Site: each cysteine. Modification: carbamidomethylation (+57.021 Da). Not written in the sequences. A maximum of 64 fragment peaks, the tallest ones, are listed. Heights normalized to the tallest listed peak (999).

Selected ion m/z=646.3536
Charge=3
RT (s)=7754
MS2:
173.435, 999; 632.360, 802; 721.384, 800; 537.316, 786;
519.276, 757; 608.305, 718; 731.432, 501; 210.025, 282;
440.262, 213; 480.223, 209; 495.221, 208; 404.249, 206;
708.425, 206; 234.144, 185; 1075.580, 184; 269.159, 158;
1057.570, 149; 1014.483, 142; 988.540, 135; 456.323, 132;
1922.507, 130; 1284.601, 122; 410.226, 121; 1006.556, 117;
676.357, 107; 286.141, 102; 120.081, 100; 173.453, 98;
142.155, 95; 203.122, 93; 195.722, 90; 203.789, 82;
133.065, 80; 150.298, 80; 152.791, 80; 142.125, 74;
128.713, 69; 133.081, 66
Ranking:
1. LDEHIIPLGSMVIN[Deamidated]GISK	almost certain, 99%
PTMs: deamidation on N14 | Calculated mass: 1936.0339 Da | Share of listed intensity explained: 50% | Source protein: Tubulin polyglutamylase complex subunit 2 (Tpgs2, Q66JT5) | Position in protein: 82-99 | Stretches of unproven order: L1-H4, P7-G9, G15-I16, S17-K18
Peaks accounted for: 234.14: y2, 286.14: IN[Deamidated]G internal, 404.25: y4, 495.22: b4, 519.28: y5, 608.31: b5, 632.36: y6, 721.38: b6, 731.43: y7, 988.54: b9, 1057.57: b10-H2O, 1075.58: b10

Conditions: Material from Mus musculus was analysed. Enzyme: trypsin. Ions fragmented via HCD.